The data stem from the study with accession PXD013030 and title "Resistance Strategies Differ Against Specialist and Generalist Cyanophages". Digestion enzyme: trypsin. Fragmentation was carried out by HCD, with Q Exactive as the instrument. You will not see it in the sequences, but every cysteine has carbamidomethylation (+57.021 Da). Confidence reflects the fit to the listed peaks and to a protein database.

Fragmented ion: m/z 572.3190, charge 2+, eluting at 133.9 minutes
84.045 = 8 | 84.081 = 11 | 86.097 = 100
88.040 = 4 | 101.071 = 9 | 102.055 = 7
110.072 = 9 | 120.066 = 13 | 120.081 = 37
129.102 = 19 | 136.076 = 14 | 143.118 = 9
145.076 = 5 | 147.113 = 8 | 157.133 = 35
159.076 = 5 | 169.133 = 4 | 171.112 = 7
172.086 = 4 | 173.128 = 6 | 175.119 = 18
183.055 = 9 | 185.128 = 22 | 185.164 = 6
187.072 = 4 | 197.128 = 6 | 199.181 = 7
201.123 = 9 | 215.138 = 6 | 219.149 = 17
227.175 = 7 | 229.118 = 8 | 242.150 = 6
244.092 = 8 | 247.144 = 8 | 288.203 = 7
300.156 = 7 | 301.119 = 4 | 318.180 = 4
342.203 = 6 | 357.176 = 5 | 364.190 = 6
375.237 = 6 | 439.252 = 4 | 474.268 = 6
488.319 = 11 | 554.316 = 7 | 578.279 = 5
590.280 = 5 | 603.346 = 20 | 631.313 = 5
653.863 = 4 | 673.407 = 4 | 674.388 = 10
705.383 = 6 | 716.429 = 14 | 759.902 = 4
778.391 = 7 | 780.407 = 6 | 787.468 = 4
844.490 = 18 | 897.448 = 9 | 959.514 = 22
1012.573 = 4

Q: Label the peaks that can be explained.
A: 175.119 y1 +R, 375.237 y3 +TV, 488.319 y4 +L, 603.346 y5 +D, 716.429 y6 +L, 844.490 y7 +Q, 959.514 y8 +D, 185.128 b2 +AL, 300.156 b3 +D, 157.133 a2, 173.128 internal-TV-CO, 197.128 internal-LT-H2O, 201.123 internal-TV, 215.138 internal-LT, 229.118 internal-LD, 242.150 internal-QL, 244.092 internal-DQ, 342.203 internal-LDL, 357.176 internal-LDQ, 84.045 Imm-Q-NH3, 86.097 Imm-L/I, 88.040 Imm-D, 101.071 Imm-Q

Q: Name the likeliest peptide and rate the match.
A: ALDQLDLTVR
Chance of being right: 90%
Runners-up: none in contention